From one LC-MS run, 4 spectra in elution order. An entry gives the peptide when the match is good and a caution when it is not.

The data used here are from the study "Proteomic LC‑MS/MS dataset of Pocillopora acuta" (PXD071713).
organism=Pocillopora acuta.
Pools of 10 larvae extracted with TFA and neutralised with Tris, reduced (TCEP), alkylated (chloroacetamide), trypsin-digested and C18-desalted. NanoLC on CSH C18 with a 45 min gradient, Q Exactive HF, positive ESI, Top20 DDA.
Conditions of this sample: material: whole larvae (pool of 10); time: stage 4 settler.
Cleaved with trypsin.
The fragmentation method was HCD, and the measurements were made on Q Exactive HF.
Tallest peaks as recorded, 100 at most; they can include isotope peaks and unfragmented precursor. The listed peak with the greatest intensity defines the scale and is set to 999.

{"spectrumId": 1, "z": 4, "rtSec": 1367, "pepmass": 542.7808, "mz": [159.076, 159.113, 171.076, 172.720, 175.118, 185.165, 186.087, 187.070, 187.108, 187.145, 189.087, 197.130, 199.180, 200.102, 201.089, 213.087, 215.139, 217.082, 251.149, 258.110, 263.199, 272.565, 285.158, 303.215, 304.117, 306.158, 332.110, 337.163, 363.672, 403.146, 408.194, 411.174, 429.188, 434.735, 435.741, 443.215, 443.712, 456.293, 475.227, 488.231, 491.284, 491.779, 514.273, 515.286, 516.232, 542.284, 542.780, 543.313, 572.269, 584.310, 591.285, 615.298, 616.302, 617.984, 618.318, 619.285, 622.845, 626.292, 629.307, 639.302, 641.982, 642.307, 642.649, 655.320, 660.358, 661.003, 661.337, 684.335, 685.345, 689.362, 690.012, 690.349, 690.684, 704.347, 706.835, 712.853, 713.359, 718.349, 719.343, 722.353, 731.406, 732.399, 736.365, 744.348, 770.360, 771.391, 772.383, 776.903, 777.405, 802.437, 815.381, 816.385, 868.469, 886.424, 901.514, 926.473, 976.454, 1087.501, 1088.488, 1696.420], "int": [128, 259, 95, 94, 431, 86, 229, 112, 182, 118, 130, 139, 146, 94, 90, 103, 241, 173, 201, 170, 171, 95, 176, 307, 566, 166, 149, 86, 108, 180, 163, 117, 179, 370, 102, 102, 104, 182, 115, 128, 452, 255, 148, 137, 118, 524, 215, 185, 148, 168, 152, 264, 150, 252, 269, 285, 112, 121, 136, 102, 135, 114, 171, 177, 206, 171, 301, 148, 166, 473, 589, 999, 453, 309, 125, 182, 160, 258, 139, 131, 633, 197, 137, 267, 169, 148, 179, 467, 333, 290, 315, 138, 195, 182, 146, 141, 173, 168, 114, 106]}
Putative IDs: unknown
Several fragments fit a peptide of similar m/z: ELEHQVQEAQSAAETAHMR/4 at m/z 542.01, with y1 175.118, y2 306.158, y3 443.215, y5 615.298, b6 736.365, y6 744.348, y7 815.381, y8 886.424

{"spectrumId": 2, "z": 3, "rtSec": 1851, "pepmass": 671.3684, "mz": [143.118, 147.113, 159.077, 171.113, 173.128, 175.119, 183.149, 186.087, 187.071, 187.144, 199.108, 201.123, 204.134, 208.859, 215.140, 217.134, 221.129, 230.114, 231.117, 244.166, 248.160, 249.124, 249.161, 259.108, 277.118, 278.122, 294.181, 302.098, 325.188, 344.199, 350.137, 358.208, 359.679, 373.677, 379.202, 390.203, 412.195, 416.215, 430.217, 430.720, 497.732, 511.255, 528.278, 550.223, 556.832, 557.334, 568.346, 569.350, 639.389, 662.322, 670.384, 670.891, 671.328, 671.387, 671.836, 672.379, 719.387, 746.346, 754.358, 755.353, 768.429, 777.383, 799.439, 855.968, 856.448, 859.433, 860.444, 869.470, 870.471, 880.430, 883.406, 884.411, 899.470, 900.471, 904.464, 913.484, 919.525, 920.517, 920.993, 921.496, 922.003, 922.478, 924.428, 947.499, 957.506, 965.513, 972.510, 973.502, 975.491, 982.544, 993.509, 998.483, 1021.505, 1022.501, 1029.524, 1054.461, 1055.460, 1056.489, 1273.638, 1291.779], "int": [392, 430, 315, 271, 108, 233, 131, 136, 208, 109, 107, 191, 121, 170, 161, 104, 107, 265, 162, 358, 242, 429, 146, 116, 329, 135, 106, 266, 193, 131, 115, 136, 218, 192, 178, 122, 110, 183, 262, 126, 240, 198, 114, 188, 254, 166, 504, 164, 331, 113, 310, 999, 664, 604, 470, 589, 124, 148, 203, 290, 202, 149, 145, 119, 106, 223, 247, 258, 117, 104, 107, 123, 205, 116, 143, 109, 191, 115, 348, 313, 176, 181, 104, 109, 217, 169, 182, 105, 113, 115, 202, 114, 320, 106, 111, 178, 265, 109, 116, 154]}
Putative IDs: no reliable match

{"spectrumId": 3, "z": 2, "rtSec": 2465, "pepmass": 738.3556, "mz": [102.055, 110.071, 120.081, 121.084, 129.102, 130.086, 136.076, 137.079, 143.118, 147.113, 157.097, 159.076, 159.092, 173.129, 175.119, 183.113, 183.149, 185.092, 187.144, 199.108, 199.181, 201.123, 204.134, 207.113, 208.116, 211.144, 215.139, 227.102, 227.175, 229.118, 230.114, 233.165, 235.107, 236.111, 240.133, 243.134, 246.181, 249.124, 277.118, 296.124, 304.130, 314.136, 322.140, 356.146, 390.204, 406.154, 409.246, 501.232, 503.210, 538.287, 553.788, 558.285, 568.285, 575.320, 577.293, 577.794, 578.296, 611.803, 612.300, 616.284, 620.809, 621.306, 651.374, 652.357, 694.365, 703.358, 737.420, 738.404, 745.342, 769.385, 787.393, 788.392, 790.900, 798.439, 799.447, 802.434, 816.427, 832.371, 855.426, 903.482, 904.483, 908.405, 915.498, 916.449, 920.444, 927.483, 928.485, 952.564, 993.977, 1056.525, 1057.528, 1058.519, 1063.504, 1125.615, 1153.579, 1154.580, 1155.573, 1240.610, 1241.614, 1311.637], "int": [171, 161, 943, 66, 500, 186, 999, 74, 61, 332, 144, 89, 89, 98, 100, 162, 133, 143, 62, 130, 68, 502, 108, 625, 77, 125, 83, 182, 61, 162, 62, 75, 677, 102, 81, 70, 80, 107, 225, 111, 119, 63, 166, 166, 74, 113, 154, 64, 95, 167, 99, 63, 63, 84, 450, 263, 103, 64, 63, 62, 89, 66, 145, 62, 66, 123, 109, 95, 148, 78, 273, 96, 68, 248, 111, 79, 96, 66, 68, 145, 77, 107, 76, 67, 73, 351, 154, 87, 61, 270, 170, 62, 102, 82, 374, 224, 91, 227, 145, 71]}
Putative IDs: not identified
Several fragments fit a peptide of similar m/z: YASPEEFLEYVK/2 at m/z 737.86, with y1 147.113, b2 235.107, y2 246.181, b3 322.140, y3 409.246, y4 538.287, y5 651.374, y6 798.439, y7 927.483, y8 1056.525, y9 1153.579, y10 1240.610

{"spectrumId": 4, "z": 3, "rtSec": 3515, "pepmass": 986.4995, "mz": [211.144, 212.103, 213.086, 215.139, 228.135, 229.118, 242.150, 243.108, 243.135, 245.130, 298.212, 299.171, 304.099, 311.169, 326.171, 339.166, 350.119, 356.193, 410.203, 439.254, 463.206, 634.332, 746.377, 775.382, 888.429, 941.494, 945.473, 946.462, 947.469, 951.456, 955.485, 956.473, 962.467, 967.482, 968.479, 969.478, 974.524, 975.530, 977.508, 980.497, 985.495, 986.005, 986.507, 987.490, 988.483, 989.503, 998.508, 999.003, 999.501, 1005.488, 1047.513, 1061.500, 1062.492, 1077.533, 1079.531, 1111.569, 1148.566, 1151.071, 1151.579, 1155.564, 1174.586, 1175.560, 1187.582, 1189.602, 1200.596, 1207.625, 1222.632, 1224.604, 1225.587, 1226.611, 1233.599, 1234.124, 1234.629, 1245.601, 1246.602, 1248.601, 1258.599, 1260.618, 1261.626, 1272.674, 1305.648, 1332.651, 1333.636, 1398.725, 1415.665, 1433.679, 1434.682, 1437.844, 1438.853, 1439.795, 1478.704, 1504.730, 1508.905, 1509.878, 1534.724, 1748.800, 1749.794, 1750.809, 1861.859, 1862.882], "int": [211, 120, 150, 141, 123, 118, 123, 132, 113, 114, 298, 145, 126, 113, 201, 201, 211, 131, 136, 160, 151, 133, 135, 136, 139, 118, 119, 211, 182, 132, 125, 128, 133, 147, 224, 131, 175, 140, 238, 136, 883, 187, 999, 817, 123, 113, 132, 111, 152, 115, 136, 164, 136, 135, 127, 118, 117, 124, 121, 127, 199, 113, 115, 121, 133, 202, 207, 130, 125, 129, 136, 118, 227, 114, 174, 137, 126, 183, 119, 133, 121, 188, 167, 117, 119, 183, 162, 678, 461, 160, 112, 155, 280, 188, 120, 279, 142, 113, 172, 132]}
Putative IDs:
  QNLASSFVNSFVNAAFGADKLLTEDGNK, 50%
Assignments:
| m/z | ion |
|---|---|
| 1260.618 | y12 |
| 775.382 | y15++ |
| 955.485 | y18++ |
| 1222.632 | y23++ |
| 243.108 | b2 |
| 356.193 | b3 |
| 946.462 | y18-H2O++ |
| 1047.513 | y20-NH3++ |
| 339.166 | b3-NH3 |
| 410.203 | b4-NH3 |
| 1189.602 | b23-H2O++ |
| 980.497 | precursor-H2O+++ |
| 1261.626 | y12 isotope |